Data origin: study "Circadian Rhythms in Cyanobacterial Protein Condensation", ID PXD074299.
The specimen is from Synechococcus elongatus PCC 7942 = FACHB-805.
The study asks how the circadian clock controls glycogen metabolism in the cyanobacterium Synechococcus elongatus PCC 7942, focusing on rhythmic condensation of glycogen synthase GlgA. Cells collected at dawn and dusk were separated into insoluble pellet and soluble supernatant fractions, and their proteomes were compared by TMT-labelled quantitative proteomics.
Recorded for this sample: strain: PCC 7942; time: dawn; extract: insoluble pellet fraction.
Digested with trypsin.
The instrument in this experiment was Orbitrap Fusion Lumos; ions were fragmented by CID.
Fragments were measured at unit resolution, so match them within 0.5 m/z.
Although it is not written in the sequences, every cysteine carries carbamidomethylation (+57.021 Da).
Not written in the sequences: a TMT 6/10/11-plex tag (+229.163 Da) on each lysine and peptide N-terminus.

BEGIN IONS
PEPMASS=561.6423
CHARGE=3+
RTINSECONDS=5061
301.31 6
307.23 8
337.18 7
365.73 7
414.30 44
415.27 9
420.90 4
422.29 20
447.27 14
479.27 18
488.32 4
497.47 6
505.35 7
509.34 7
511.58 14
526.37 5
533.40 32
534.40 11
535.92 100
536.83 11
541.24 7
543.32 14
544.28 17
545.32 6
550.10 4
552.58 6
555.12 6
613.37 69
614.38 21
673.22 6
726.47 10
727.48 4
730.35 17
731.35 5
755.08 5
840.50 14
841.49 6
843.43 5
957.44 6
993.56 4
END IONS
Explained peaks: y5 613.37, y5 2+ 307.23, y6 726.47, y7 840.50, y7 2+ 420.90, y10 2+ 541.24, b2 505.35, b4 673.22, b5 730.35, b6 843.43, b6 2+ 422.29, b7 957.44, b7 2+ 479.27, b8 2+ 535.92, b12 2+ 755.08, y9-NH3 993.56, y5 13C 614.38, y6 13C 727.48, b5 13C 731.35, y7 13C 841.49
Likeliest peptide: DCPAGLNLPDLLR, probability 99%
Modified residues: only the fixed ones | Theoretical neutral mass: 1681.9024 Da | Error: +1.6 ppm | Bonds covered: 8 of 12 | Protein match: Thiamine biosynthesis protein ThiS (Synpcc7942_1058, Q31PD1) | Protein positions: 15-27 | Organism: Synechococcus elongatus | Precursor neutral mass: 1681.905 Da